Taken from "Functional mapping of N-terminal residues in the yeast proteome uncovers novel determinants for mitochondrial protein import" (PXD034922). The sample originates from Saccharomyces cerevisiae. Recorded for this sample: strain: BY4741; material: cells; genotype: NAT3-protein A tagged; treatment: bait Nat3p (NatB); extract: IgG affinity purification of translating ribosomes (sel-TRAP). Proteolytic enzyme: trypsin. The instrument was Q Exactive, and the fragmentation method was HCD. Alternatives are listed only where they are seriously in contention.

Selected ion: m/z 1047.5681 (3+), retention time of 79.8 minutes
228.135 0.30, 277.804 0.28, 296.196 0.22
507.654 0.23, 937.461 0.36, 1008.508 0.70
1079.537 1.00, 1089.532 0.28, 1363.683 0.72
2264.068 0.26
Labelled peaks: 937.461 (y8), 1008.508 (y9), 1079.537 (y10), 1363.683 (y13), 228.135 (b2), 296.196 (int PVV)
Suggested sequence: NLPVTVEKPIPVVYDLGNLAAFDSNVLDK
Estimated probability: 60%
Also possible: anything else (prob. 40%)
Neutral mass: 3139.682 Da